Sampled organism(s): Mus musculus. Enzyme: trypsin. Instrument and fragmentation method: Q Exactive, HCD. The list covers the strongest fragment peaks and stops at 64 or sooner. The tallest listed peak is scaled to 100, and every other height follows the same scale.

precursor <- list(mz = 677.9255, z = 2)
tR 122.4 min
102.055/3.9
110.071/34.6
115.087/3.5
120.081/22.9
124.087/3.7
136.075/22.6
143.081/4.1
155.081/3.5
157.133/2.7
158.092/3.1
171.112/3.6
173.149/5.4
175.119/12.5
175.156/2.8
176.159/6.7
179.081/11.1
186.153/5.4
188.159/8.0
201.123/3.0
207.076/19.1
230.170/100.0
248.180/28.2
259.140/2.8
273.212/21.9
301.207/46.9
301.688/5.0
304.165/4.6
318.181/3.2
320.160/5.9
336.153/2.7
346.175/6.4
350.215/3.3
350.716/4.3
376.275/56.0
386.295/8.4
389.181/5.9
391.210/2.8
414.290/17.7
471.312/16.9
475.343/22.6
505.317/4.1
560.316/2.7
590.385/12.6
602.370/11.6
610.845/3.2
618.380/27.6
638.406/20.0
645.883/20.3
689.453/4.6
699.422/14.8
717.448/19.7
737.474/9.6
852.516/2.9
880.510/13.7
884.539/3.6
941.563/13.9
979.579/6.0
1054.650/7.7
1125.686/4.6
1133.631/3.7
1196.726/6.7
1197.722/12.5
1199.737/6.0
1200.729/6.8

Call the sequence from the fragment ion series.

The 2+ precursor ion, m/z 677.9255, has neutral mass 1353.836 Da.

y series from the C-terminal end, starting value H2O + H+ (19.018):
y1 376.275: +357.257 = K(+229.16)
y2 475.343: +99.068 = V
y3 638.406: +163.063 = Y
y4 737.474: +99.068 = V
y5 884.539: +147.065 = F
y6 941.563: +57.024 = G
y7 1054.650: +113.087 = L/I
Final y -> MH+: 300.19 = A with the terminal +229.16

b ions, from the N-terminus, starting at a proton (1.007):
b1 301.207: +300.200 = A with the terminal +229.16
b2 414.290: +113.083 = L/I
b3 471.312: +57.022 = G
b4 618.380: +147.068 = F
b5 717.448: +99.068 = V
b6 880.510: +163.062 = Y
b7 979.579: +99.069 = V
Remainder from the last b ion to MH+ minus water: 357.25 = K(+229.16)

Match: (+229.16)-AIGFVYVK(+229.16), calculated mass 1353.843 Da. The steps do not tell L from I, so the letters chosen there are not shown by the ladders.

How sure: high, 99%
Assignments:
Imm-F 120.081
Imm-Y 136.075
internal IG 171.112
cleaved tag 230.170
a1 273.212
b1 301.207
internal GFV 304.165
internal IGF 318.181
y1 376.275
a2 386.295
b2 414.290
b3 471.312
y2 475.343
a4 590.385
b4 618.380
y3 638.406
a5 689.453
b5 717.448
y4 737.474
a6 852.516
b6 880.510
y5 884.539
y6 941.563
b7 979.579
y7 1054.650